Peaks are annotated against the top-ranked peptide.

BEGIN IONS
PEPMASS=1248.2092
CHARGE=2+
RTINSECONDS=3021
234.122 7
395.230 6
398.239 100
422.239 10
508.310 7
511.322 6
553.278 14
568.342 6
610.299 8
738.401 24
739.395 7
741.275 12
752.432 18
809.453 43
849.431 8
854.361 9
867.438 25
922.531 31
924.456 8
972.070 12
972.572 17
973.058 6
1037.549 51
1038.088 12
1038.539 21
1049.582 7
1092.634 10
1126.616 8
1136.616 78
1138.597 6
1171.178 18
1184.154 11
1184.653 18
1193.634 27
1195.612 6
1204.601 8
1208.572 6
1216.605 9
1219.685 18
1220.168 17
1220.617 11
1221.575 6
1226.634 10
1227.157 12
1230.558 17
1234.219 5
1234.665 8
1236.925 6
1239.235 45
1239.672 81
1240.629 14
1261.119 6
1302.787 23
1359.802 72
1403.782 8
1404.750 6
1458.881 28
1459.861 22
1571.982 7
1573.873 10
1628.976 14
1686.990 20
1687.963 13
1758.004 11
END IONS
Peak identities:
398.239	y4
511.322	y5 +L
568.342	y6 +G
752.432	y8 +PS
809.453	y9 +G
922.531	y10 +L
1092.634	y12 +GI
1302.787	y14 +PL
1359.802	y15 +G
1458.881	y16 +V
1571.982	y17 +I
1628.976	y18 +G
1758.004	y19 +E
972.070	y21++ +GK
1171.178	y25++
1219.685	y26++ +P
422.239	b5
553.278	b6 +M
610.299	b7 +G
738.401	b8 +K
867.438	b9 +E
924.456	b10 +G
1037.549	b11 +I
1136.616	b12 +V
1193.634	b13 +G
1403.782	b15 +PL
1573.873	b17 +GI
1686.990	b18 +L
1049.582	b23++
1126.616	b25++ +PG
234.122	b3-H2O
849.431	b9-H2O
1239.672	precursor-NH3++
972.572	y21++ M+1
Top candidate: GPPGLMGKEGIVGPLGILGPSGLPGPK [near certain, 99%]
PTMs: none
Precursor error: +2.3 ppm
Matched intensity: 71%
Bond coverage: 19 of 26
Neutral mass: 2494.404 Da
Order taken from the database: P3-L5, P14-L15, G16-I17, P20-S21, P24-G25, P26-K27

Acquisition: The sample: run type: standard. The fragments were produced by HCD. Sample: chemically synthesised peptides.